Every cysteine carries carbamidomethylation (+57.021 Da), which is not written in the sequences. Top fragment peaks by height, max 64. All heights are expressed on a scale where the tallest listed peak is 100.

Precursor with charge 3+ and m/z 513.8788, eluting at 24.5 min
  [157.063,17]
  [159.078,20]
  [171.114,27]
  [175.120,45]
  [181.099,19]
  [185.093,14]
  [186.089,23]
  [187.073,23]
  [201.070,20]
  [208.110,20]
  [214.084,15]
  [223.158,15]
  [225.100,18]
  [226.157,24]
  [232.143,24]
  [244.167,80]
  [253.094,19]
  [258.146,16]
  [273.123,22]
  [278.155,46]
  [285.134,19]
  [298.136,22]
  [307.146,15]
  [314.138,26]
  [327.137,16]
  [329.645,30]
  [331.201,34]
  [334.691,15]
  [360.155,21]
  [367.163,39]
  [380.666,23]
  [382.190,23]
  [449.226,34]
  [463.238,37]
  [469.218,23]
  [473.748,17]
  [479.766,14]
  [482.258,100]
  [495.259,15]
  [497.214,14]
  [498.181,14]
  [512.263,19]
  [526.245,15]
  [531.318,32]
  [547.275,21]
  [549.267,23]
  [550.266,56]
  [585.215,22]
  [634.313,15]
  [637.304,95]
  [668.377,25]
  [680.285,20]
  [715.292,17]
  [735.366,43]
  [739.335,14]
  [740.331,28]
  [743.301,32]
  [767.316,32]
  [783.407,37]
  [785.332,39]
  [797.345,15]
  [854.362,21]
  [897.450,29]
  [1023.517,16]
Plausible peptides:
1) PFHSGCGCSSGQMK - very high
Modified residues: only the fixed ones; Formula: C61H94N20O21S3; Mass error: +5.3 ppm; Share of listed intensity explained: 24%; Backbone bonds with an ion: 9 of 13; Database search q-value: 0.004; Source protein: Serine protease nudel (692672, A0A8R2C6P3); Measured neutral mass: 1538.615 Da; Peptide ends: one end was not made by the enzyme; Order not shown by the fragments: P1-H3, G11-Q12, M13-K14
Marked peaks:
273.123	internal-SGQ
278.155	y2
360.155	internal-SSGQ
382.190	b3
463.238	y4
469.218	b4
526.245	b5
550.266	y5
637.304	y6
743.301	b7
797.345	y7
854.362	y8

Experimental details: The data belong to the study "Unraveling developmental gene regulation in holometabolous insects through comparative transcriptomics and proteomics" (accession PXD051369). Taxonomy: Bombyx mori. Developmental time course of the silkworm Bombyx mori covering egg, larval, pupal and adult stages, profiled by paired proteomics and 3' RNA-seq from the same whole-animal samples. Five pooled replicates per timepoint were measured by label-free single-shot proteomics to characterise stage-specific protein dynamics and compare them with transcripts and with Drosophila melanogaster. Experimental condition: material: whole animal; time: egg, freshly laid (white); stage: egg. The proteins were cleaved with trypsin. Measured on Orbitrap Exploris 480 (HCD).